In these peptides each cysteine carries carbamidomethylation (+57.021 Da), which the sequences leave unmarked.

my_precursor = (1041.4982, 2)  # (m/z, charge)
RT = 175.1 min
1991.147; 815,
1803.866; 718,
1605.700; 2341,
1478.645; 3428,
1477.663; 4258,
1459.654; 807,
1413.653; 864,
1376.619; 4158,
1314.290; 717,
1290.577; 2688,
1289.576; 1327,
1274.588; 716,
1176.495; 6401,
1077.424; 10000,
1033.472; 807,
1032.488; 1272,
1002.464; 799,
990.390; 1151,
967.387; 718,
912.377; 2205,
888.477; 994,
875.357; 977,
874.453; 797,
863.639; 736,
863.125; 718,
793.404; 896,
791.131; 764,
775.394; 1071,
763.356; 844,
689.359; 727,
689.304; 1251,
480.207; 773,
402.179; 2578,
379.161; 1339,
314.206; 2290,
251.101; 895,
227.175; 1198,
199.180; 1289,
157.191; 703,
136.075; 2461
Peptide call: LLSYQTSLVSDGETWHVM(ox)
Certainty: 0.99
Modified residues: oxidation on M18 | Molecular formula: C92H140N22O31S | Theoretical neutral mass: 2080.9776 Da | Explained intensity: 73% | Cleavages seen: 12 of 17 | Source protein: D-3-phosphoglycerate dehydrogenase (PHGDH, O43175) | Protein positions: 492-509 | Observed mass: 2080.982 Da | Order not shown by the fragments: G12-E13, T14-W15, H16-M18
Explained peaks: {"1077.424": "y9", "1176.495": "y10", "1477.663": "y13", "1376.619": "y12", "402.179": "y3", "136.075": "imm. Y", "1605.700": "y14", "314.206": "b3", "379.161": "SYQ internal", "1289.576": "y11", "199.180": "a2", "1032.488": "parent-H2O++", "689.304": "y5", "227.175": "b2", "990.390": "y8", "775.394": "b7-H2O", "888.477": "b8-H2O", "875.357": "y7", "793.404": "b7", "251.101": "SY internal", "1413.653": "y13-CH4SO", "1459.654": "y13-H2O", "480.207": "SYQT internal"}

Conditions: The sample derives from Homo sapiens. The study asks how loss of mitochondrial DNA affects the whole cell by comparing rho0 cells with their parental osteosarcoma line 143B.TK-. Proteome, phosphoproteome and ubiquitinome were quantified by SILAC with label-swap replicates, so each run holds a mix of both cell lines. Targeted metabolomics by MRM was done alongside. Fragmentation used: HCD.